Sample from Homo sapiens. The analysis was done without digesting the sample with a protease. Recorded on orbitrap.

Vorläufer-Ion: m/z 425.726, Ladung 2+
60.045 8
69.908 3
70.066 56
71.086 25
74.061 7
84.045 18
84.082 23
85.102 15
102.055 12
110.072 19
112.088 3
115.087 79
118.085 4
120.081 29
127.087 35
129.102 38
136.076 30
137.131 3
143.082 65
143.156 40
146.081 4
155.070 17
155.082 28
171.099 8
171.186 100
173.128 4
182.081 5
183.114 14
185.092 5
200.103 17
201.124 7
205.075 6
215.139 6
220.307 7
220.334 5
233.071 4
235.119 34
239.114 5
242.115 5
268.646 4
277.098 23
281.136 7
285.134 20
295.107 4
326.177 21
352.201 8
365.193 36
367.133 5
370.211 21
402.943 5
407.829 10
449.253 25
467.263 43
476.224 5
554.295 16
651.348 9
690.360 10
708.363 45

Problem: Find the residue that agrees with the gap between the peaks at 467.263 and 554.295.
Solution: A gap of 87.032 fits serine (S), residue mass 87.032.

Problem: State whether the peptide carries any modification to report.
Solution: No, none.

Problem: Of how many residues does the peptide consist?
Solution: Number of residues: 9.

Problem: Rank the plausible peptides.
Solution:
* AAGPSPHTL [99%]

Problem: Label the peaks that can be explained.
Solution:
m/z 60.05: Imm-S
m/z 70.07: Imm-P
m/z 74.06: Imm-T
m/z 110.07: Imm-H
m/z 115.09: a2
m/z 127.09: GP-28 internal
m/z 143.08: b2
m/z 155.08: GP internal
m/z 185.09: PS internal
m/z 200.10: b3
m/z 215.14: y2-18
m/z 235.12: PH internal
m/z 239.11: HT internal
m/z 242.12: GPS internal
m/z 268.65: y5-18^2
m/z 326.18: y6^2
m/z 352.20: y3-18
m/z 370.21: y3
m/z 449.25: y4-18
m/z 467.26: y4
m/z 554.30: y5
m/z 651.35: y6
m/z 690.36: y7-18
m/z 708.36: y7